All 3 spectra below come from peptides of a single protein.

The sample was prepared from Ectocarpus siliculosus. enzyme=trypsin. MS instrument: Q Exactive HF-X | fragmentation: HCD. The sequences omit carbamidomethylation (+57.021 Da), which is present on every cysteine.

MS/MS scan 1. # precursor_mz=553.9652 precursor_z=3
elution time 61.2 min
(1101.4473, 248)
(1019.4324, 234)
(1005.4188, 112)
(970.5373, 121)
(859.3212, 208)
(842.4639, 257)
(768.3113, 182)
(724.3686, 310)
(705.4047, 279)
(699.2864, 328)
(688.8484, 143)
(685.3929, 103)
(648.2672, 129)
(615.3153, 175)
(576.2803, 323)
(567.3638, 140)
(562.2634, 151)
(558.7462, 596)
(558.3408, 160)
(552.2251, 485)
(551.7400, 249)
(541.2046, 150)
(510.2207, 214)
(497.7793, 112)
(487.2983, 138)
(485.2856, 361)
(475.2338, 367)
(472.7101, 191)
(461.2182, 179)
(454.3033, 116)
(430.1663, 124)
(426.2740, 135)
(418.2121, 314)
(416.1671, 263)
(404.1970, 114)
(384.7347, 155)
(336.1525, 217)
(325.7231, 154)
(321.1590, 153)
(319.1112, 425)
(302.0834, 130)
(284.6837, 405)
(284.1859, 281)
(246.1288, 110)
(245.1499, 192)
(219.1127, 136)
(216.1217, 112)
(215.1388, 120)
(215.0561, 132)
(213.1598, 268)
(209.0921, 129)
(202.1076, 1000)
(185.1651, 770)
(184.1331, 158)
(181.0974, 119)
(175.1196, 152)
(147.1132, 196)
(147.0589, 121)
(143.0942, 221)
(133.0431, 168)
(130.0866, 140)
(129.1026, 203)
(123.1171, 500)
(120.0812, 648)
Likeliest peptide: VIAFMQQHFAGAALR, 99%
Identified fragments:
  175.1196 y1 +R
  487.2983 y5
  558.3408 y6 +A
  705.4047 y7 +F
  842.4639 y8 +H
  615.3153 y11++ +MQQ
  688.8484 y12++ +F
  724.3686 y13++ +A
  213.1598 b2 +VI
  185.1651 a2
  120.0812 immonium F

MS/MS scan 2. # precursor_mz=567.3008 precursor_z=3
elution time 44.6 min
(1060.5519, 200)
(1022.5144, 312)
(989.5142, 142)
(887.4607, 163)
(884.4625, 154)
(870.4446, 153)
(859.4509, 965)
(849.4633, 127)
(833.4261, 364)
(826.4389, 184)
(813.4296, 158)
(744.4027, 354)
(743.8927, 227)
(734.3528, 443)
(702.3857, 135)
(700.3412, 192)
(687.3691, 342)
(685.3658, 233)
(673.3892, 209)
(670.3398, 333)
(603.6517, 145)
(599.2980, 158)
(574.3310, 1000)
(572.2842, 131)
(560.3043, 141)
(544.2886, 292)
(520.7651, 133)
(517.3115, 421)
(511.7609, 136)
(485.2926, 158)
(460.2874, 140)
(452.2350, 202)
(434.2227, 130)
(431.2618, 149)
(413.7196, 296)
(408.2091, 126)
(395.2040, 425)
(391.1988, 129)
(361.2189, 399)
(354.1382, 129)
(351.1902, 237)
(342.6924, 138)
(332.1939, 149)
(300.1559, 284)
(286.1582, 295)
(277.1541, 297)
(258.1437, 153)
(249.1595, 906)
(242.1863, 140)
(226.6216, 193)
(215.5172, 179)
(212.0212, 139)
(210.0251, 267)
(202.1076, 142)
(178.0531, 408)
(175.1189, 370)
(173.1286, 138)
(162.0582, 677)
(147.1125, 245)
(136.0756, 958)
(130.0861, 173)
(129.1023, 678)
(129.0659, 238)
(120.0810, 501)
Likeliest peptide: GASIYHAIANQGGVSVR, 99%
Identified fragments:
  175.1189 y1 +R
  361.2189 y3 +SV
  460.2874 y4 +V
  517.3115 y5 +G
  574.3310 y6 +G
  702.3857 y7 +Q
  887.4607 y9 +AN
  129.0659 b2 +GA
  700.3412 b7
  813.4296 b8 +I
  884.4625 b9 +A
  670.3398 b14++
  685.3658 y7-NH3
  342.6924 y7-H2O++
  870.4446 y9-NH3
  136.0756 immonium Y

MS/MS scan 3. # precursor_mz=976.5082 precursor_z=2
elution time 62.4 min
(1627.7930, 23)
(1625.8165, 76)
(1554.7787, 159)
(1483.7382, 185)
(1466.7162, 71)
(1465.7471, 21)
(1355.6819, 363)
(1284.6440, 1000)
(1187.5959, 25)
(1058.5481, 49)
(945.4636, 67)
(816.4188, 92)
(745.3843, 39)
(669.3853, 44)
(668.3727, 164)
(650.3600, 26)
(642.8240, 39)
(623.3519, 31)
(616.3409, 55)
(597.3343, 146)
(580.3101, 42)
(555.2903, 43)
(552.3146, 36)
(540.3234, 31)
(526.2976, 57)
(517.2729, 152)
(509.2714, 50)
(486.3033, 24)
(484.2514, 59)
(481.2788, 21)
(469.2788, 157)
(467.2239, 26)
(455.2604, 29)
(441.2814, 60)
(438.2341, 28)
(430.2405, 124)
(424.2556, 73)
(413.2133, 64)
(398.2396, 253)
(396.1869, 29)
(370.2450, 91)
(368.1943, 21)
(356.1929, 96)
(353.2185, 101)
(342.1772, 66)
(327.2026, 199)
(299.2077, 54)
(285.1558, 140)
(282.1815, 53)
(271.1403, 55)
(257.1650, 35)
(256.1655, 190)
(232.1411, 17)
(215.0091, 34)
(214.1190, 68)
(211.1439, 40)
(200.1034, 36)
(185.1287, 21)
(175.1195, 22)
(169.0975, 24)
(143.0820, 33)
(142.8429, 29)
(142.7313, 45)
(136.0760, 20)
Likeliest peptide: AALAAAQAPELEAEVSPTGR, 99%
Identified fragments:
  175.1195 y1 +R
  232.1411 y2 +G
  430.2405 y4 +PT
  517.2729 y5 +S
  616.3409 y6 +V
  745.3843 y7 +E
  816.4188 y8 +A
  945.4636 y9 +E
  1058.5481 y10 +L
  1187.5959 y11 +E
  1284.6440 y12 +P
  642.8240 y12++
  1355.6819 y13 +A
  1483.7382 y14 +Q
  1554.7787 y15 +A
  1625.8165 y16 +A
  143.0820 b2 +AA
  256.1655 b3 +L
  327.2026 b4 +A
  398.2396 b5 +A
  469.2788 b6 +A
  597.3343 b7 +Q
  668.3727 b8 +A
  413.2133 y4-NH3
  1466.7162 y14-NH3
  580.3101 b7-NH3
  650.3600 b8-H2O
  299.2077 a4
  370.2450 a5
  441.2814 a6
  169.0975 AP internal
  185.1287 AL internal
  200.1034 AQ internal
  214.1190 AAA internal
  271.1403 AAQ internal
  342.1772 AAAQ internal
  368.1943 AQAP internal

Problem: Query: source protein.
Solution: ABC transporter domain-containing protein (Esi_0366_0019, D7FZE8).